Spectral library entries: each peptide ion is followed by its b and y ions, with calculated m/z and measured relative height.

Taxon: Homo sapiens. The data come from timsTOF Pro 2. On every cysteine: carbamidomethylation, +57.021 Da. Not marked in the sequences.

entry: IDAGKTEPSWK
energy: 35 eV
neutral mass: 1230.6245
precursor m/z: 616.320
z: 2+
mz	Relative intensity	ion
357.177	0.95	b4
646.320	0.69	y5
747.367	0.31	y6
875.462	1.00	y7
899.447	0.30	b9
1003.521	1.00	y9
1118.548	0.13	y10
END

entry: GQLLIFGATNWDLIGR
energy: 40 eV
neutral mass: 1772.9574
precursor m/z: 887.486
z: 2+
mz	Relative intensity	ion
232.140	0.31	y2
299.171	1.00	b3
345.224	0.38	y3
412.255	0.93	b4
458.309	0.51	y4
525.340	0.39	b5
573.336	0.32	y5
672.408	0.29	b6
729.429	0.21	b7
759.415	0.31	y6
800.466	0.49	b8
873.458	0.34	y7
901.514	0.29	b9
974.505	0.44	y8
1045.542	0.58	y9
1102.564	0.51	y10
1249.632	0.46	y11
1362.716	0.17	y12
END

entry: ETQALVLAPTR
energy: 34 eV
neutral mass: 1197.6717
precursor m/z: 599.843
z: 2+
mz	Relative intensity	ion
359.156	0.41	b3
373.219	0.63	y3
430.193	0.20	b4
444.257	0.44	y4
543.277	0.56	b5
557.341	1.00	y5
642.346	0.16	b6
656.409	0.82	y6
769.493	0.68	y7
840.530	0.70	y8
968.589	0.43	y9
END

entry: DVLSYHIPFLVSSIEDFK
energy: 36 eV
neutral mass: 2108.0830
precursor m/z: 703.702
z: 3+
mz	Relative intensity	ion
294.181	0.59	y2
415.219	0.57	b4
536.777	1.00	b9++
651.335	0.77	y5
715.341	0.35	b6
738.367	0.45	y6
766.411	0.80	y13++
825.399	0.25	y7
828.425	0.58	b7
891.459	0.26	y15++
924.467	0.34	y8
925.478	0.59	b8
948.001	0.35	y16++
1037.551	0.22	y9
1072.546	0.37	b9
1185.630	0.10	b10
1281.672	0.25	y11
1284.699	0.07	b11
END

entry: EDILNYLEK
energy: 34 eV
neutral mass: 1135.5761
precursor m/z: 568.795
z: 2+
mz	Relative intensity	ion
245.077	0.77	b2
276.155	0.47	y2
358.161	0.56	b3
389.239	0.54	y3
552.303	1.00	y4
666.346	0.24	y5
779.430	0.15	y6
892.514	0.93	y7
1007.541	0.56	y8
END

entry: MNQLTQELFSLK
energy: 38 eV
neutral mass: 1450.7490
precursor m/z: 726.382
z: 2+
mz	Relative intensity	ion
246.091	0.84	b2
347.229	0.99	y3
374.149	0.50	b3
487.233	0.44	b4
494.297	1.00	y4
607.381	0.60	y5
716.340	0.09	b6
736.424	0.64	y6
864.483	0.22	y7
958.466	0.29	b8
965.530	0.74	y8
1078.614	0.50	y9
1206.673	0.42	y10
1320.716	0.25	y11
END

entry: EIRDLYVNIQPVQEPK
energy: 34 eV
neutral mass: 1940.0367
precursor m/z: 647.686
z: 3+
mz	Relative intensity	ion
244.166	0.92	y2
373.208	0.24	y3
502.264	0.86	b8++
514.262	0.47	b4
627.346	0.69	b5
697.388	0.53	y6
790.409	0.29	b6
825.446	0.41	y7
889.478	0.34	b7
938.531	1.00	y8
1003.521	0.12	b8
1116.605	0.57	b9
END

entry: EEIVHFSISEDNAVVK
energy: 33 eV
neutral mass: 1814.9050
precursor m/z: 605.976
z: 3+
mz	Relative intensity	ion
345.250	1.00	y3
387.703	0.76	y7++
608.304	0.82	b5
645.357	0.83	y6
774.399	0.59	y7
779.417	0.99	y14++
861.431	0.76	y8
END

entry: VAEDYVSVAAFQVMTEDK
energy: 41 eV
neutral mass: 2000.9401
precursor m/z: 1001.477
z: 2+
mz	Relative intensity	ion
492.230	0.38	y4
578.246	1.00	b5
623.271	0.25	y5
677.314	0.48	b6
764.346	0.58	b7
850.398	0.73	y7
863.415	0.51	b8
934.452	0.94	b9
1005.489	0.44	b10
1068.503	0.41	y9
1139.540	0.45	y10
1238.609	0.99	y11
1325.641	0.28	y12
END

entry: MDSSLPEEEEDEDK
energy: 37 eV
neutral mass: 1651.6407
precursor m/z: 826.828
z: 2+
mz	Relative intensity	ion
247.075	0.93	b2
334.107	0.23	b3
391.182	0.48	y3
421.139	0.88	b4
506.209	0.67	y4
534.223	0.19	b5
635.252	0.39	y5
760.318	0.35	b7
764.294	0.55	y6
893.337	0.23	y7
1022.380	0.34	y8
1119.432	1.00	y9
1232.516	0.18	y10
1406.581	0.48	y12
END